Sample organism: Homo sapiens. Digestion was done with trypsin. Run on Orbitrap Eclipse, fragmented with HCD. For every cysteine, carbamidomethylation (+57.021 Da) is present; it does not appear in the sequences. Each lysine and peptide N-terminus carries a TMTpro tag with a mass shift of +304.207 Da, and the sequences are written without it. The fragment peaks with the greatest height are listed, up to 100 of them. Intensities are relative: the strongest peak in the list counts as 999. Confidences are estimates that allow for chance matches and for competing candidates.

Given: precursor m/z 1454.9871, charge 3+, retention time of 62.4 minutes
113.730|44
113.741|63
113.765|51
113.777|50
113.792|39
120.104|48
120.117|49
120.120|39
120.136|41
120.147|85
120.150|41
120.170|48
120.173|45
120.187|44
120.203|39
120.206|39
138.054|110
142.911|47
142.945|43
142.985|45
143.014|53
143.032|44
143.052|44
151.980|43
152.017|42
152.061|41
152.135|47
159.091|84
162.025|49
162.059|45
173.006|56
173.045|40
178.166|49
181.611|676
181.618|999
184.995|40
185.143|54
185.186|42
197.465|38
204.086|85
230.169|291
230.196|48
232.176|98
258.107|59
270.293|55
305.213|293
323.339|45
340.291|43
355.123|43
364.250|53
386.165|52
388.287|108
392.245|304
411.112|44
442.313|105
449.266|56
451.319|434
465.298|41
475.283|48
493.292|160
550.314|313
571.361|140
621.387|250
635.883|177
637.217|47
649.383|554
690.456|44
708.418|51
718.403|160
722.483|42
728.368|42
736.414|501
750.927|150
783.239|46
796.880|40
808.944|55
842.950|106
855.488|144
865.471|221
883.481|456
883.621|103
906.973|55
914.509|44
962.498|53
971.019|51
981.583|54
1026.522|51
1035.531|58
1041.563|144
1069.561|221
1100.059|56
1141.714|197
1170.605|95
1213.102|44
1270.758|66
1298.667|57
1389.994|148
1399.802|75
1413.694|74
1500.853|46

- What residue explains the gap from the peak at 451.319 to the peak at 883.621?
  Gap of 432.302 observed, consistent with residue mass 432.302 for lysine (K) with a TMTpro tag.

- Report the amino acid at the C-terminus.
  Lysine, written K.

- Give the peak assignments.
  - 159.09: imm. W
- 258.11: int. EQ
- 305.21: intact tag
- 364.25: a1
- 386.17: int. QEQ
- 392.25: b1
- 442.31: y2 2+
- 451.32: y1
- 465.30: a2
- 475.28: b2-H2O
- 493.29: b2
- 550.31: b3
- 571.36: y5 2+
- 621.39: a4
- 635.88: y6 2+
- 649.38: b4
- 708.42: a5
- 718.40: b5-H2O
- 736.41: b5
- 750.93: y8 2+
- 842.95: y10-H3PO4 2+
- 855.49: a6
- 865.47: b6-H2O
- 883.48: b6
- 883.62: y2
- 906.97: y11-H3PO4 2+
- 1035.53: y13-H3PO4 2+
- 1041.56: a7
- 1069.56: b7
- 1141.71: y5
- 1170.61: b8
- 1270.76: y6
- 1298.67: b9
- 1399.80: y7
- 1413.69: b10
- 1500.85: y8

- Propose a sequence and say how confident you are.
  STGVSFWTQDS(+79.97)DENEQEQQS(+79.97)DTEEGSNKK
Probability correct: 0.99

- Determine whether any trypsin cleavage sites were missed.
  Missed sites: 1, after K28.

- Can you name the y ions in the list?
  y1, y2, y5, y6, y7 and y8.